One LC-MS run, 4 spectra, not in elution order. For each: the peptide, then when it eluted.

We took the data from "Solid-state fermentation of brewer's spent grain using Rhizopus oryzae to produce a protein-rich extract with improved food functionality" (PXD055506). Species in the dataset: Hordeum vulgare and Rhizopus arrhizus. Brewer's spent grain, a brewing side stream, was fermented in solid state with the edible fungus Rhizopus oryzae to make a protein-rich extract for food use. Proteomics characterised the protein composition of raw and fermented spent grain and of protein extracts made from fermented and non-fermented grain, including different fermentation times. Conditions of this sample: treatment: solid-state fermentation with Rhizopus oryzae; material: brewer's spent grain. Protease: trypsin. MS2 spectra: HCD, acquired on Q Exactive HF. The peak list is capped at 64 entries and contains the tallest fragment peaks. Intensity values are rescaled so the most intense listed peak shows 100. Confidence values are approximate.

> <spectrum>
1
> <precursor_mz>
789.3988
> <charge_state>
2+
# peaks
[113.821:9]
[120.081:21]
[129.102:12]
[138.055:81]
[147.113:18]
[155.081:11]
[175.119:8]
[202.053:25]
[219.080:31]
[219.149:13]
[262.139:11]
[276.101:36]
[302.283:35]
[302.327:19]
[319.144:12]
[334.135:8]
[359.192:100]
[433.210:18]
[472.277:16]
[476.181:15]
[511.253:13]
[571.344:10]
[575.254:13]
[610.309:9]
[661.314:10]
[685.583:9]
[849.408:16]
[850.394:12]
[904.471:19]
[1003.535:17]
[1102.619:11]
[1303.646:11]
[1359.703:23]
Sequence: AM(ox)GAEVVAFDVIPDK (secure)
Ions assigned:
147.113	y_1
262.139	y_2
359.192	y_3
472.277	y_4
571.344	y_5
904.471	y_8
1003.535	y_9
1102.619	y_10
1359.703	y_13
219.080	b_2
276.101	b_3
476.181	b_5
575.254	b_6
129.102	y_1-H2O
155.081	b_2-CH4SO
511.253	b_6-CH4SO
433.210	VAFD internal
120.081	imm F
RT (min): 40.7

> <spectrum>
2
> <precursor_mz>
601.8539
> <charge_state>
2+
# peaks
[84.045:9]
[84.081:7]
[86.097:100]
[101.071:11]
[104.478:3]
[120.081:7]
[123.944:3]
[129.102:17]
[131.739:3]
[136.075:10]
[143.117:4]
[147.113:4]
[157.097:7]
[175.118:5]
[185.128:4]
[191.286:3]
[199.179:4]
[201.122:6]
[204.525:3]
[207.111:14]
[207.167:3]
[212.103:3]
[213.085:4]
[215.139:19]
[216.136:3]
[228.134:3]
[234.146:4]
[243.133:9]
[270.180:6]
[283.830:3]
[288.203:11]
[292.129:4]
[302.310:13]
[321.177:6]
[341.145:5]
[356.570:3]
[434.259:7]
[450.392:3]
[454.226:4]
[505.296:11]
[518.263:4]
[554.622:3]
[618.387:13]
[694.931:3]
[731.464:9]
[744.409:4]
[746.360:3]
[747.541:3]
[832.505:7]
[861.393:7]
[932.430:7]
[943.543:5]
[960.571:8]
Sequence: IEQTILALSSK (secure)
Ions assigned:
147.113	y_1
234.146	y_2
321.177	y_3
434.259	y_4
505.296	y_5
618.387	y_6
731.464	y_7
832.505	y_8
960.571	y_9
243.133	b_2
129.102	y_1-H2O
216.136	y_2-H2O
943.543	y_9-NH3
454.226	b_4-H2O
215.139	a_2
185.128	LA internal
201.122	LS internal
84.045	imm E-H2O
84.081	imm K-NH3
86.097	imm L/I
101.071	imm Q
RT (min): 31.4

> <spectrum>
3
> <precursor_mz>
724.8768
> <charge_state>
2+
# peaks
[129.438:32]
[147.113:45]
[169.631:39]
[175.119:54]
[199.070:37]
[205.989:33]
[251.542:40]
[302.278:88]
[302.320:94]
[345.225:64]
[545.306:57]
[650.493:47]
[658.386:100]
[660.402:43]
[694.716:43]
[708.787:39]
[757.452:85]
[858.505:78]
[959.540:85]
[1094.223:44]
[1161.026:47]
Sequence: INDM(ox)TTVLAEGIR (secure)
Ions assigned:
175.119	y_1
345.225	y_3
545.306	y_5
658.386	y_6
757.452	y_7
858.505	y_8
959.540	y_9
RT (min): 29.8

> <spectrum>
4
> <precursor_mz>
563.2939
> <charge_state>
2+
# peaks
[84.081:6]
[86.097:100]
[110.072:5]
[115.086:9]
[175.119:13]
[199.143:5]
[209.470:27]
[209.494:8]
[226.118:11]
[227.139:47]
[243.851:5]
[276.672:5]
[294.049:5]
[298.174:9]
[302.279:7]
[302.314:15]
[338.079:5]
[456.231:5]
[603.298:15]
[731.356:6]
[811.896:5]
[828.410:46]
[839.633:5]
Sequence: (ac)-ALAPQFSGHR (secure)
Ions assigned:
175.119	y_1
456.231	y_4
603.298	y_5
731.356	y_6
828.410	y_7
227.139	b_2
298.174	b_3
199.143	a_2
226.118	PQ internal
86.097	imm L/I
110.072	imm H
RT (min): 27.0